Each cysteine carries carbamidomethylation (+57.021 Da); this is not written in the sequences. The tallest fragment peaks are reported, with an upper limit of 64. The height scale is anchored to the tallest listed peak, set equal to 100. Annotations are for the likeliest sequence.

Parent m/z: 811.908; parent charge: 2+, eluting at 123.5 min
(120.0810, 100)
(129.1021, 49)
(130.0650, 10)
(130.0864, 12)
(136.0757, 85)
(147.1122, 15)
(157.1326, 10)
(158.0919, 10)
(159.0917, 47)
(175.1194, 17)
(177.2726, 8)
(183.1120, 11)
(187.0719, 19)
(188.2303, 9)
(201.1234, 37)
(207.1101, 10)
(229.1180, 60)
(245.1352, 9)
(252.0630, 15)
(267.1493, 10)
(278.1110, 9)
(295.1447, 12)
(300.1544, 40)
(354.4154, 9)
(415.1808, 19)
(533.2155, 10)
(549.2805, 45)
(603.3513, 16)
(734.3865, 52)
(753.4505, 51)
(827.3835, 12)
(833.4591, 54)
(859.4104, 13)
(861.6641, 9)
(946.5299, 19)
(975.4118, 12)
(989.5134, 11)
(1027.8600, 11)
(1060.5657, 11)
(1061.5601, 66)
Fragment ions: 147.1122 (y1), 603.3513 (y6), 734.3865 (y7), 833.4591 (y8), 946.5299 (y9), 1061.5601 (y10), 187.0719 (b2), 300.1544 (b3), 415.1808 (b4), 129.1021 (y1-H2O), 130.0864 (y1-NH3), 201.1234 (y2-NH3), 229.1180 (int(DL)), 120.0810 (Imm-F)
ID: ADLDFDLVMNASLAK, 0.99
Mods: none
Theoretical neutral mass: 1621.8022 Da
Bond coverage: 9 of 14
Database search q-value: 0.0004

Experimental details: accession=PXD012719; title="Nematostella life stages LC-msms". In terms of species, the sample is from Nematostella vectensis. Eggs dejellied with cysteine; lysis in 8 M urea/ammonium bicarbonate, DTT/iodoacetamide, trypsin digestion, C18 StageTip desalting; nanoUHPLC 180-min gradient on 50 cm PepMap C18, Q Exactive Plus, data-dependent top-15 HCD. Cleaved with trypsin. Peptides were fragmented with HCD.